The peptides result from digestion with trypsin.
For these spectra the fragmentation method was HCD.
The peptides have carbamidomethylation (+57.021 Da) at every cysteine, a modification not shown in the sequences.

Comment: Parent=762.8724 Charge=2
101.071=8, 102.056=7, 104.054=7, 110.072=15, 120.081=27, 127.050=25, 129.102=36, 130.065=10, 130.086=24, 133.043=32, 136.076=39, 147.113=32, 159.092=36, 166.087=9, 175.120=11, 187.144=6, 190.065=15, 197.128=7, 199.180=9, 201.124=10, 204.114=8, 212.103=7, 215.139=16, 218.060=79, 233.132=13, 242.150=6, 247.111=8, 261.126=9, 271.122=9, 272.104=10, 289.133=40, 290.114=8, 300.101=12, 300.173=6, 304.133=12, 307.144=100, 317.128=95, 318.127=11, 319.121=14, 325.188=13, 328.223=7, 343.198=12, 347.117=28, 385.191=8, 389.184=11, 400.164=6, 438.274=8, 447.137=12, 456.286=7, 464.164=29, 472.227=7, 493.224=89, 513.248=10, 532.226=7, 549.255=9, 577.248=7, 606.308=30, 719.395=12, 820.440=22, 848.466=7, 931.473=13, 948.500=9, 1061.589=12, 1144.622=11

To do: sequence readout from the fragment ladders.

With a charge of 2+, the precursor at m/z 762.8724 amounts to 1523.730 Da as a neutral molecule.

y ladder, read from the C-terminal end, beginning with water plus a proton (19.018):
y1 147.113: +128.095 = K
y2 307.144: +160.031 = C(+57.02)
y3 493.224: +186.080 = W
y4 606.308: +113.084 = L/I
y5 719.395: +113.087 = L/I
y6 820.440: +101.045 = T
y7 948.500: +128.060 = Q
y8 1061.589: +113.089 = L/I
From the last y ion to the whole peptide (MH+): 463.15 = residues not identified by this step

Series: b; read from: N-terminus; start: a proton (1.007):
b2 218.060: +217.053 = possibly C(+57.02) + G (order not shown)
b3 317.128: +99.068 = V
b4 464.164: +147.036 = M(+15.99)
b5 577.248: +113.084 = L/I

What the steps support is <217.053>VM[Oxidation]LQTLLWCK; they leave the rest open. Any L could be I.

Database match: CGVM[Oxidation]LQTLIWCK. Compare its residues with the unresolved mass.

217.053 = C[Carbamidomethyl]G (calculated 217.052)
Calculated mass 1523.730 Da; observed 1523.730 Da.

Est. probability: 0.99
Peak assignments:
* 307.144 = y2+
* 317.128 = b3+
* 493.224 = y3+
* 218.060 = b2+
* 289.133 = a3+
* 129.102 = y1-H2O+
* 159.092 = imm(W)
* 147.113 = y1+
* 133.043 = a1+
* 606.308 = y4+
* 464.164 = b4+
* 347.117 = internal-WC
* 130.086 = y1-NH3+
* 820.440 = y6+
* 215.139 = internal-TL
* 190.065 = a2+
* 319.121 = internal-WC-CO
* 325.188 = internal-LQT-H2O
* 233.132 = internal-M[Oxidation]L-CO
* 931.473 = y7-NH3+
* 719.395 = y5+
* 304.133 = internal-GVM[Oxidation]
* 1061.589 = y8+
* 343.198 = internal-LQT
* 389.184 = internal-M[Oxidation]LQ
* 1144.622 = y9-CH4SO+
* 513.248 = b5-CH4SO+
* 549.255 = a5+
* 261.126 = internal-M[Oxidation]L
* 948.500 = y7+
* 247.111 = internal-VM[Oxidation]
* 101.071 = imm(Q)
* 290.114 = y2-NH3+
* 328.223 = internal-TLI
* 577.248 = b5+
* 104.054 = imm(M)
* 197.128 = internal-TL-H2O
* 300.173 = internal-IW
* 187.144 = internal-TL-CO
* 400.164 = b4-CH4SO+
* 242.150 = internal-LQ